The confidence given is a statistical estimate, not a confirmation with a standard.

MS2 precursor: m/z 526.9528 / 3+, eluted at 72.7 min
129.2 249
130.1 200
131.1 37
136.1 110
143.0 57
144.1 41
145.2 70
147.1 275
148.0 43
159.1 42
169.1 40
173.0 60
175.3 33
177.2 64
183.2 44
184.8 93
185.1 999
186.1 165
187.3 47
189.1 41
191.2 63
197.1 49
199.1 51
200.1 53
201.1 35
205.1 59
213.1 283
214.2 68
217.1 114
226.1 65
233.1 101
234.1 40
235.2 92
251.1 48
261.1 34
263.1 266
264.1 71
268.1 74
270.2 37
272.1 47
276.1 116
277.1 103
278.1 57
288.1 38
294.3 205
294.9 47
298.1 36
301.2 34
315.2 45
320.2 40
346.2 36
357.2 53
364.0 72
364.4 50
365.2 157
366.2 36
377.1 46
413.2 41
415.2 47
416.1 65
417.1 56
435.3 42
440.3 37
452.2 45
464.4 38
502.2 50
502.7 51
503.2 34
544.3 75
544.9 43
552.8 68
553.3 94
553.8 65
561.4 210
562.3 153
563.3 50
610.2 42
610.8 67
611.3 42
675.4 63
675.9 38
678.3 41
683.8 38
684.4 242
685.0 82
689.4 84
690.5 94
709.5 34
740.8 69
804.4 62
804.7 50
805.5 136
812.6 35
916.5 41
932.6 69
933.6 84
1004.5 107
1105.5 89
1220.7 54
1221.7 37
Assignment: VLFDTAQDKPVAFK, almost certain
Mods: none
Molecular formula: C74H115N17O21
Calculated monoisotopic mass: 1577.8453 Da
Share of listed intensity explained: 36%
Cleavages seen: 11 of 13
Organism: Prymnesium parvum
Measured neutral mass: 1577.837 Da
Fragment matches: y1-H2O 129.2; y1 147.1; a2 185.1; b2 213.1; y4(2+) 233.1; y2-H2O 276.1; y2 294.3; y3 365.2; y3 M+1 366.2; y4 464.4; y9(2+) 502.2; y10(2+) 553.3; y5 561.4; y12(2+) 683.8; y6 689.4; y7 804.4; y8 932.6

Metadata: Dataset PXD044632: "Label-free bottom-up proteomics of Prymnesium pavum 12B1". The biological material was derived from Prymnesium parvum. Sample conditions: strain: 12B1; material: lyophilized cell pellet; extract: tryptic peptides (urea/SDS lysate). Proteolytic enzyme: trypsin. MS2 spectra: HCD, acquired on Orbitrap Fusion. Expect fragment mass errors of up to 0.5 m/z.